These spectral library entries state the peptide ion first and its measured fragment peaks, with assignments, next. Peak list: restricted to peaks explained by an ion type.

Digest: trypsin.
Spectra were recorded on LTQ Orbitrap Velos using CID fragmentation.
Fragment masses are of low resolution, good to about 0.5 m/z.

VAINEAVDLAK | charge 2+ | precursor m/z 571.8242
284.13   10 = b3 / 370.31   12 = a4 / 446.30   26 = y4 / 486.93   100 = y9++ / 510.32   26 = b5-NH3 / 527.33   16 = b5 / 545.42   22 = y5 / 562.67   58 = parent-H2O++ /
598.38   11 = b6 / 616.41   47 = y6 / 617.49   12 = y6 isotope / 745.46   37 = y7 / 746.45   10 = y7 isotope / 812.47   10 = b8 / 842.52   10 = y8-NH3 / 859.51   93 = y8 /
860.54   32 = y8 isotope / 972.61   49 = y9 / 973.59   22 = y9 isotope / 996.67   12 = b10 / 1043.74   13 = y10
Certainty: 99%